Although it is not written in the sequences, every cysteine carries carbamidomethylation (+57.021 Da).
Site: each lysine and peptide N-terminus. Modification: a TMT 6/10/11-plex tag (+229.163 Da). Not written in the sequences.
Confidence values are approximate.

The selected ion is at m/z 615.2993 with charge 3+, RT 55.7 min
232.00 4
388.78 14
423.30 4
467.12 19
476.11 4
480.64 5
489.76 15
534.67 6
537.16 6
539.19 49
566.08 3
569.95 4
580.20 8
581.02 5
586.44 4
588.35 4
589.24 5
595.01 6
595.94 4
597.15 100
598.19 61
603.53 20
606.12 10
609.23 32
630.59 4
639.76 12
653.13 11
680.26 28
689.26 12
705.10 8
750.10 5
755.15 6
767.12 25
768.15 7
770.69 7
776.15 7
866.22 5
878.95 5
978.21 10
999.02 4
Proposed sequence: CFPAASDVNSVYER
Confidence in the match: very strong
Monoisotopic mass: 1842.8773 Da
Error: -0.7 ppm
Cleavages seen: 9 of 13
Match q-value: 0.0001
Protein's organism: Mus musculus
Observed mass: 1842.876 Da
Assigned peaks: y_11-NH3++ or y_11-H2O++ (597.15) | b_8++ (539.19) | prec-H2O+++ (609.23) | b_11-H2O++ (680.26) | y_6 (767.12) | y_3 (467.12) | b_7++ (489.76) | b_5++ (388.78) | b_11++ (689.26) | b_10++ (639.76) | y_5 (653.13) | a_3 or y_11++ (606.12) | b_7 (978.21) | b_4 (705.10) | b_12++ (770.69) | y_6 isotope (768.15) | b_5 (776.15) | b_2 (537.16) | y_9++ (534.67) | b_7-H2O++ (480.64) | y_7 (866.22) | y_6-NH3 (750.10) | b_10-H2O++ (630.59) | y_4 (566.08)

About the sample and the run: Organism of origin: Mus musculus. Enzymatic digestion was performed using trypsin. Peptide fragmentation: CID. MS2 resolution: low (0.5 m/z tolerance).